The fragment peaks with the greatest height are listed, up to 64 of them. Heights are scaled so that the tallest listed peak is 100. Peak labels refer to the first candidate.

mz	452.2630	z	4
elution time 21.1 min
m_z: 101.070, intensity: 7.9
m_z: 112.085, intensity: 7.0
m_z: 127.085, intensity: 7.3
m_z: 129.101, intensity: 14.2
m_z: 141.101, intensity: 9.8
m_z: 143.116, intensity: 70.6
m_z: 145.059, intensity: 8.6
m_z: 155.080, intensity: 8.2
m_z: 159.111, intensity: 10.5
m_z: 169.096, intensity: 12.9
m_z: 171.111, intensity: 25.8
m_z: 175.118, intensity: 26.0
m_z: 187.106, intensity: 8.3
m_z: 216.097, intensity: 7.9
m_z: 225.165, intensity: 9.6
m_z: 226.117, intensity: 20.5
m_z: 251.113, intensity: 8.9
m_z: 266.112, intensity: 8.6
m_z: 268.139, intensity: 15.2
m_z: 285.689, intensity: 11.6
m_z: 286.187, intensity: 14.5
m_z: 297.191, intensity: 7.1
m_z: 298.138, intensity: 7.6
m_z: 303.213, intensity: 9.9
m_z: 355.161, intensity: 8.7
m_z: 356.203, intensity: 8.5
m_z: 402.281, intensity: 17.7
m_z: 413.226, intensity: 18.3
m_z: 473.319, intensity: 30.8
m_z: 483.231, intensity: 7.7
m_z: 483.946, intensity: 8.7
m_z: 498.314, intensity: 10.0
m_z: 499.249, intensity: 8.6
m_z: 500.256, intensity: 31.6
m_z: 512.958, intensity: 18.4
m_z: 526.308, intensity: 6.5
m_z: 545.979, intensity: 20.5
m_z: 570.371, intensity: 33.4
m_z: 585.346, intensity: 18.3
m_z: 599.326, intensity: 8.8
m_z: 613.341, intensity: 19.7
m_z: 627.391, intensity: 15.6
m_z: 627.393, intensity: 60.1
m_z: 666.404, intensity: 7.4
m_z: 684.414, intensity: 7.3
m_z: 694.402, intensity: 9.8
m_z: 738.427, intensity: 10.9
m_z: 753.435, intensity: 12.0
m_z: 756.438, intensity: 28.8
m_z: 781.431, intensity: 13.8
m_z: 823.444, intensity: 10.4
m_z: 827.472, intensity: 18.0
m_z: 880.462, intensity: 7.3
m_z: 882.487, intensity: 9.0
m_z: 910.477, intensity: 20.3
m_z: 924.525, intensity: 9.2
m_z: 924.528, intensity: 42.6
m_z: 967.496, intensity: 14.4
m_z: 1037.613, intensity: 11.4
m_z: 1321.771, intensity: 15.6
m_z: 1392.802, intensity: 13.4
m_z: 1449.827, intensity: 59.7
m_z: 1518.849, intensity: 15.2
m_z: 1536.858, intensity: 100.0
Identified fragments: imm(Q) at 101.070 | int GP-28 at 127.085 | int PA-28 at 141.101 | a2 at 143.116 | int SG at 145.059 | int GP at 155.080 | int VS-28 at 159.111 | int PA at 169.096 | b2 at 171.111 | y1 at 175.118 | int VS at 187.106 | int SGA at 216.097 | int GPA at 226.117 | y5^2 at 285.689 | y2-17 at 286.187 | int PAE at 298.138 | y2 at 303.213 | int PAEG at 355.161 | int AQR at 356.203 | y3 at 402.281 | int GAQR at 413.226 | y4 at 473.319 | y14^3 at 483.946 | y15^3 at 512.958 | y16^3 at 545.979 | y5 at 570.371 | y6 at 627.393 | y7-18 at 738.427 | y7 at 756.438 | y8 at 827.472 | y9 at 924.525 | y10 at 1037.613 | y12 at 1321.771 | y13 at 1392.802 | y14 at 1449.827 | y15-18 at 1518.849 | y15 at 1536.858
Match: AVVSGAQRLPAEGPAVKR (secure, 99%)
Mods: none
Calculated monoisotopic mass: 1805.0272 Da
Mass error: -2.4 ppm
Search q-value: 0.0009
Source protein: DNA-binding protein HupB (hupB, P9WMK7)
Organism: Mycobacterium tuberculosis
Observed mass: 1805.023 Da
Order taken from the database: A1-V2, Q7-R8

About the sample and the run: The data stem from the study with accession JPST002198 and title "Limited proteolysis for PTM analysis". Protein cleavage by trypsin. Analysis was carried out on TripleTOF 5600.